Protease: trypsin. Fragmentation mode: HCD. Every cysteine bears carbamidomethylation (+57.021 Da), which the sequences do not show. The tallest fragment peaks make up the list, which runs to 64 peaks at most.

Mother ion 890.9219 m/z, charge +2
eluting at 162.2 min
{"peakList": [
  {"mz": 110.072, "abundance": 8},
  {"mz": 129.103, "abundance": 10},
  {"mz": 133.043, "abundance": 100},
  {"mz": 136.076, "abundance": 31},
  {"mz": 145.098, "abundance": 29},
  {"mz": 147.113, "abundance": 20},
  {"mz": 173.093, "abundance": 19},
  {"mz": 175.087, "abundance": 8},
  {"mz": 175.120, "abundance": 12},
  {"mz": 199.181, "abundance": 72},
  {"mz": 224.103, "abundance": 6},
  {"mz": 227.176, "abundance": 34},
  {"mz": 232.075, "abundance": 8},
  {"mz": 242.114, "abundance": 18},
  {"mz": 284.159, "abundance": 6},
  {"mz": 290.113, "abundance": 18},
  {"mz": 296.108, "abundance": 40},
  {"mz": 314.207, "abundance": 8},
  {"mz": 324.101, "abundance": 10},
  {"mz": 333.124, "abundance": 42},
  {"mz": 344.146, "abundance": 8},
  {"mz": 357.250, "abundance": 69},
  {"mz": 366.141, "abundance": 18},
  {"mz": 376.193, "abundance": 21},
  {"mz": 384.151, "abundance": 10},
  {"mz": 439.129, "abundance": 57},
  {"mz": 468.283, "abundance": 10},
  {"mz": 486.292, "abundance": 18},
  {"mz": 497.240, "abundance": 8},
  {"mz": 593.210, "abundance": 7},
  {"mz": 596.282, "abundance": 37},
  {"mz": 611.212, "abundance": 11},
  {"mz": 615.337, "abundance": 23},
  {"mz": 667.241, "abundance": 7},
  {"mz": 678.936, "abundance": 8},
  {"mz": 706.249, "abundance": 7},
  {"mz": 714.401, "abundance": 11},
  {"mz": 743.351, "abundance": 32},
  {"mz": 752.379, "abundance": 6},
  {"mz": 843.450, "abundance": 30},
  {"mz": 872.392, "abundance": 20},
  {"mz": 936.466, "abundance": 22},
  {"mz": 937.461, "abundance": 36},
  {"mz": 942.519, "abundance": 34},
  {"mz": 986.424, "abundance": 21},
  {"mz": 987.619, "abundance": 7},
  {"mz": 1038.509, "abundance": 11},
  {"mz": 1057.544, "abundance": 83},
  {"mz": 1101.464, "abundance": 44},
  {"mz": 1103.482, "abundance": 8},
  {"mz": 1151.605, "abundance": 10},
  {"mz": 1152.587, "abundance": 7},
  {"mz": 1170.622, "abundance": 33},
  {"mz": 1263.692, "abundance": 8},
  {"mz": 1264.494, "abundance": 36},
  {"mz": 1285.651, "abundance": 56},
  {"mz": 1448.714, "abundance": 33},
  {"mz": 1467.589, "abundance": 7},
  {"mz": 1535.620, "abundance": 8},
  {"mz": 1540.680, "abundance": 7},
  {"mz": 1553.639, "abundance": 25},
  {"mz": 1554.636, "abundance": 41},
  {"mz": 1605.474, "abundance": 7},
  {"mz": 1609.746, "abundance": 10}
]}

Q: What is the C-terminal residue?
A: K, that is, lysine.

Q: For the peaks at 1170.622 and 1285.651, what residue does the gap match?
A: Between the peaks lies a gap of 115.029, matching aspartate (D), for which the residue mass is 115.027.

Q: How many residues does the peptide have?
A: Residue count: 15.

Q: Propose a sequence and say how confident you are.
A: TACYDIDVEVEEPLK - high

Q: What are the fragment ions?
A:
ion	m/z
y1-18	129.10
imm C(cam)	133.04
imm Y	136.08
a2	145.10
y1	147.11
b2	173.09
b3	333.12
int. DID	344.15
y3	357.25
int. CYD	439.13
y4-18	468.28
y4	486.29
b5-18	593.21
b5	611.21
y5	615.34
y6	714.40
y7	843.45
y8	942.52
y9	1057.54
y10	1170.62
y11	1285.65
y12	1448.71

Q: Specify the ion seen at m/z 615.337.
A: The peak at m/z 615.337 belongs to y5, i.e. the last 5 residues (EEPLK), charge 1+.